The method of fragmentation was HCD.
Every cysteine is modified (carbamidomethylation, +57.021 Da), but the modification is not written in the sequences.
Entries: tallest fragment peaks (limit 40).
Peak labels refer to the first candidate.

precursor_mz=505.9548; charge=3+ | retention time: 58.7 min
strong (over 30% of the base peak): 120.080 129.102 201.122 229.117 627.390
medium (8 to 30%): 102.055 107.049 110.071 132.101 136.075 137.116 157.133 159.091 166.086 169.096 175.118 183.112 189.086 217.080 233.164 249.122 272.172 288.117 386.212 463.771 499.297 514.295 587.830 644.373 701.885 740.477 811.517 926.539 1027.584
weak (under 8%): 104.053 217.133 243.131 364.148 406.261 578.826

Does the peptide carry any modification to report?
Nope.

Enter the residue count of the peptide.
Peptide length = 13 residues.

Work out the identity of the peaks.
120.080 is imm F | 201.122 is a2 | 229.117 is b2 | 627.390 is y5 | 587.830 is y10^2+ | 514.295 is y9^2+ | 499.297 is y4 | 926.539 is y8 | 1027.584 is y9 | 644.373 is y11^2+ | 740.477 is y6 | 811.517 is y7 | 463.771 is y8^2+ | 701.885 is y12^2+ | 272.172 is y2 | 249.122 is internal FT | 288.117 is internal TDA | 175.118 is y1 | 386.212 is y3 | 217.080 is internal TD | 189.086 is internal TD-CO | 578.826 is y10-H2O^2+ | 406.261 is y7^2+ | 364.148 is internal FTD

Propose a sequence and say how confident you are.
IDLFTDAIKLNPR (prob. 0.99)

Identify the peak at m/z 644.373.
Peak m/z 644.373 -> y11^2+: the last 11 residues (LFTDAIKLNPR), charge 2+.

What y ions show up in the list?
y1, y2, y3, y4, y5, y6, y7, y8, y9, y10, y11 and y12.